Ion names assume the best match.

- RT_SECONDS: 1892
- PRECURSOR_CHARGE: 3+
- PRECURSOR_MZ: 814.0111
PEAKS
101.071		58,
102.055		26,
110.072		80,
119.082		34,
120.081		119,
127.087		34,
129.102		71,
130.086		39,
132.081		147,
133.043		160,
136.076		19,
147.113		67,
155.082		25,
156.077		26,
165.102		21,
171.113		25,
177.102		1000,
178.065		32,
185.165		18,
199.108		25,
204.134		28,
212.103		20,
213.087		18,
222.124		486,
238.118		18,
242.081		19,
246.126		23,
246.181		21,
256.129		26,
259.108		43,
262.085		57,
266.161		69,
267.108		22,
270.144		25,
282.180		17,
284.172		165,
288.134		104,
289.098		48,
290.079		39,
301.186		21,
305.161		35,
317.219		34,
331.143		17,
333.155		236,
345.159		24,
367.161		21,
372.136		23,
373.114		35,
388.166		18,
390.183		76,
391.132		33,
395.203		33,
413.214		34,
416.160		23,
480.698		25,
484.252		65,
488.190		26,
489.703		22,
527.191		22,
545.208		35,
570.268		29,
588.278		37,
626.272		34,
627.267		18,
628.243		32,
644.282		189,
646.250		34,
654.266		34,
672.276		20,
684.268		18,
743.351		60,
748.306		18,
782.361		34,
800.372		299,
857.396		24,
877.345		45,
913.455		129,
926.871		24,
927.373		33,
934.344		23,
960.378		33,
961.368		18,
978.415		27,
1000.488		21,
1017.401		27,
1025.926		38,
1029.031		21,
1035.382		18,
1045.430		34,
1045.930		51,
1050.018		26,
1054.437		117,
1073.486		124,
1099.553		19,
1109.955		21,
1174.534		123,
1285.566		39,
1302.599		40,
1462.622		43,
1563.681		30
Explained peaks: 147.113 is y1, 284.172 is y2, 413.214 is y3, 484.252 is y4, 644.282 is y5, 743.351 is y6, 800.372 is y7, 913.455 is y8, 1073.486 is y9, 1174.534 is y10, 1302.599 is y11, 1462.622 is y12, 1563.681 is y13, 926.871 is y15++, 1025.926 is y17++, 1054.437 is y18++, 333.155 is b2, 588.278 is b5, 748.306 is b6, 877.345 is b7, 129.102 is y1-H2O, 130.086 is y1-NH3, 266.161 is y2-H2O, 395.203 is y3-H2O, 626.272 is y5-H2O, 782.361 is y7-H2O, 1285.566 is y11-NH3, 1045.430 is y18-H2O++, 1045.930 is y18-NH3++, 1109.955 is y19-NH3++, 570.268 is b5-H2O, 961.368 is b8-NH3, 177.102 is a1, 305.161 is a2, 127.087 is GP-CO internal, 155.082 is GP internal, 171.113 is LG internal, 199.108 is PT internal, 238.118 is GPT-H2O internal, 256.129 is GPT internal, 262.085 is TC[+57.0215] internal, 267.108 is EH internal, 289.098 is C[+57.0215]Q internal, 290.079 is C[+57.0215]E internal, 331.143 is C[+57.0215]LG internal, 388.166 is GVC[+57.0215]A internal, 416.160 is GPTC[+57.0215] internal, 101.071 is immonium Q, 102.055 is immonium E, 110.072 is immonium H, 120.081 is immonium F, 133.043 is immonium C(cam), 927.373 is y15++ M+1
Proposed peptide: [+57.0215]-FQGPTC[+57.0215]ETC[+57.0215]QTC[+57.0215]LGVC[+57.0215]AEHK [70%] or something else [30%]
Neutral mass: 2439.011 Da

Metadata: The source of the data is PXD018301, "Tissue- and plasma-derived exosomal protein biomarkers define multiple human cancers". The study's record names Homo sapiens and Mus musculus. The sample: strain: 4T1 (breast cancer cell line); material: exosomes from cell culture supernatant; extract: sequential ultracentrifugation, tryptic digest. The protease used was trypsin. These are HCD spectra.